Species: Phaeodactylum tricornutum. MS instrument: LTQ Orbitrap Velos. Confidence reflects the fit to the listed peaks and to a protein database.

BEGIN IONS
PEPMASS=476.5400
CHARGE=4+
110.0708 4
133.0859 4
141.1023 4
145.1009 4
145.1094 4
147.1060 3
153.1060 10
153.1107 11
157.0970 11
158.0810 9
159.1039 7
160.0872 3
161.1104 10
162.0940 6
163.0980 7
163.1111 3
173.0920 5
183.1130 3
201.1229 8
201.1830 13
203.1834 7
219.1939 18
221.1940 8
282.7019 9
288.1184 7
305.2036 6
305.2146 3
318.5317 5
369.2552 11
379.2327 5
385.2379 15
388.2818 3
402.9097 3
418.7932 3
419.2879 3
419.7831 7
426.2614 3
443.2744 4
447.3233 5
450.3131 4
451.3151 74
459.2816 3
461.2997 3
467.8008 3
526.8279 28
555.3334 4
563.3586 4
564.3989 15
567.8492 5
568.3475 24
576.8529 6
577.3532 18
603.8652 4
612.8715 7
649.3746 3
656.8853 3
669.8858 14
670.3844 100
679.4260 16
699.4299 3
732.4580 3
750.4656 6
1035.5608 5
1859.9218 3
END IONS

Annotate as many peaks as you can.
451.3151: y1, 564.3989: y2, 282.7019: y2++, 679.4260: y3, 750.4656: y4, 426.2614: y5++, 369.2552: b1++, 419.7831: b2++, 526.8279: b4++, 577.3532: b5++, 612.8715: b6++, 670.3844: b7++, 732.4580: y4-H2O, 568.3475: b5-H2O++, 603.8652: b6-H2O++, 173.0920: int(TA), 183.1130: int(VT-H2O), 201.1229: int(VT), 288.1184: int(TAD), 305.2146: intact tag

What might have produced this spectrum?
#1 (itraq8)-K(itraq8)TDVTADLK(itraq8) (near certain)

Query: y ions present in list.
y1, y2, y3, y4 and y5.

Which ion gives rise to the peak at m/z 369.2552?
m/z 369.2552 is assigned as b1++, that is, the first residue (K), charge 2+.